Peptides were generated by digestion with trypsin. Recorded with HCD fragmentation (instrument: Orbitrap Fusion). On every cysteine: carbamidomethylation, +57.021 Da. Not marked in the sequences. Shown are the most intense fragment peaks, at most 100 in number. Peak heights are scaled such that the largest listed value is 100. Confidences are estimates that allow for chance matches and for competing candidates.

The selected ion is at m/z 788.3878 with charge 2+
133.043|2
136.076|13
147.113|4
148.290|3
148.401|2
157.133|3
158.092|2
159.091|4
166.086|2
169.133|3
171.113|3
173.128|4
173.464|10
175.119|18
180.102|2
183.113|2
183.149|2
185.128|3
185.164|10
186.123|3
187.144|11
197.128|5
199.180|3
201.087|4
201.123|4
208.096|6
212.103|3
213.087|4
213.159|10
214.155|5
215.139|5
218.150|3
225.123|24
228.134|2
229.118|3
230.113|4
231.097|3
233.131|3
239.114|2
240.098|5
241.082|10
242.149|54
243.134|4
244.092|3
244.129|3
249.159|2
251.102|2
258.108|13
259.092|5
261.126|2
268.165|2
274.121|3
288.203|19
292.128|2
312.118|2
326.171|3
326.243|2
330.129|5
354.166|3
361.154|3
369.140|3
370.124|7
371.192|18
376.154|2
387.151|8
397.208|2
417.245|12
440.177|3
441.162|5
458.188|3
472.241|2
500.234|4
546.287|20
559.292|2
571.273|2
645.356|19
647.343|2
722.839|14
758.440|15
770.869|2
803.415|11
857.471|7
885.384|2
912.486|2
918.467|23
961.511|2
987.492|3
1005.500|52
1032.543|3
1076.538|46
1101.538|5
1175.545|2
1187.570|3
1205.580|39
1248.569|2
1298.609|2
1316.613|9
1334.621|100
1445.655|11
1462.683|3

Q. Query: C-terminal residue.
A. Arginine [R].

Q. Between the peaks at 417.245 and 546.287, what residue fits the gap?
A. Subtraction gives 129.042, which matches the residue mass of glutamate (E) (129.043).

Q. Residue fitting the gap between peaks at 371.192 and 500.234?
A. The peaks are 129.042 apart, matching glutamate (E) with residue mass 129.043.

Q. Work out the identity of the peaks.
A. y11 (1334.621); b2 (242.149); y8 (1005.500); y9 (1076.538); y10 (1205.580); b2-NH3 (225.123); y7 (918.467); y4 (546.287); y5 (645.356); y2 (288.203); b3 (371.192); y1 (175.119); y6 (758.440); y12-H2O²⁺ (722.839); QE internal (258.108); y3 (417.245); y12-NH3 (1445.655); EE-H2O internal (241.082); LV-CO internal (185.164); LV internal (213.159); y11-H2O (1316.613); QEE internal (387.151); EEA internal (330.129); a2 (214.155); QE-H2O internal (240.098); EE internal (259.092); EL-CO internal (215.139); VE-CO internal (201.123); b4 (500.234); EA internal (201.087); QE-CO internal (230.113); EL internal (243.134); VE internal (229.118); EE-CO internal (231.097); y10-H2O (1187.570); y12 (1462.683); QEE-H2O internal (369.140); QEEA internal (458.188); SCL internal (361.154); CL internal (274.121); b3-NH3 (354.166); y8-H2O (987.492); b5 (571.273); EEA-H2O internal (312.118); immonium C(cam) (133.043); y1-NH3 (158.092); a4 (472.241)

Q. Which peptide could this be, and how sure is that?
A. IQEEASCLVEELR, 0.99

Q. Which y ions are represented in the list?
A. y1, y2, y3, y4, y5, y6, y7, y8, y9, y10, y11 and y12.

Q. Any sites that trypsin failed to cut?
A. It has none.

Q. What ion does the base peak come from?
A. That peak, m/z 1334.621, is y11: the last 11 residues (EEASCLVEELR), charge 1+.

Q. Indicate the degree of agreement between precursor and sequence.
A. Theory gives m/z 788.3878; the error is then 0.0 ppm.